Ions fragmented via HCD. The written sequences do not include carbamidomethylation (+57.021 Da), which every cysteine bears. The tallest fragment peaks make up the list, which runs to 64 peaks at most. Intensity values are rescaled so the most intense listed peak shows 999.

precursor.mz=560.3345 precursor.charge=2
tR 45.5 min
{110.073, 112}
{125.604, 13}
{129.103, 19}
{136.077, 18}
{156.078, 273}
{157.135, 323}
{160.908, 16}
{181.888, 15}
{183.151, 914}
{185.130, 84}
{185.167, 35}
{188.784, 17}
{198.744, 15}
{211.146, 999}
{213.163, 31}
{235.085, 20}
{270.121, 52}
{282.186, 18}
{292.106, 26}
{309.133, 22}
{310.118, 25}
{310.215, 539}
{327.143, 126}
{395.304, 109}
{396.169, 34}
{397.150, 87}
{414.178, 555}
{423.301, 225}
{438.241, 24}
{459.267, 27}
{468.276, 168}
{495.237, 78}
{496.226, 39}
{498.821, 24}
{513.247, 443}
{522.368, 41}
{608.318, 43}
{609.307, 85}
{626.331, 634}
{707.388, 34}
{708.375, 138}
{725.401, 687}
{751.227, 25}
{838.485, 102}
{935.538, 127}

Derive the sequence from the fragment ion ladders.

A neutral mass of 1118.654 Da follows from the precursor at m/z 560.3345 with charge 2+.

Series: y; read from: C-terminus; start: water plus a proton (19.018):
y1 156.078: +137.060 = H
y2 270.121: +114.043 = N
y3 327.143: +57.022 = G
y4 414.178: +87.035 = S
y5 513.247: +99.069 = V
y6 626.331: +113.084 = L/I
y7 725.401: +99.070 = V
y8 838.485: +113.084 = L/I
y9 935.538: +97.053 = P
From the last y ion to the whole peptide (MH+): 184.12 = a gap, perhaps A + L/I

In the b series, reading runs from the N-terminus and begins at a proton (1.007):
b2 185.130: +184.123 = a gap, perhaps A + L/I
b3 282.186: +97.056 = P

Combined: <184.123>PLVLVSGNH. These steps give only the mass of each gap. L stands for leucine or isoleucine, which have the same mass.

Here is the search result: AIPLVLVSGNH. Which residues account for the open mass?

AI accounts for the 184.123 gap (calc. 184.121).
The peptide's calculated mass is 1118.645 Da.

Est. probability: 0.99
Peak labels: immonium H at 110.073 | y1 at 156.078 | a2 at 157.135 | internal-IP-CO at 183.151 | b2 at 185.130 | internal-LV-CO at 185.167 | internal-IP at 211.146 | internal-LV at 213.163 | y2 at 270.121 | b3 at 282.186 | y3-H2O at 309.133 | y3-NH3 at 310.118 | internal-PLV at 310.215 | y3 at 327.143 | y4-H2O at 396.169 | y4-NH3 at 397.150 | y4 at 414.178 | internal-IPLV at 423.301 | y9-H2O++ at 459.267 | y9++ at 468.276 | y5-H2O at 495.237 | y5 at 513.247 | internal-PLVLV at 522.368 | y6-H2O at 608.318 | y6-NH3 at 609.307 | y6 at 626.331 | y7-H2O at 707.388 | y7-NH3 at 708.375 | y7 at 725.401 | y8 at 838.485 | y9 at 935.538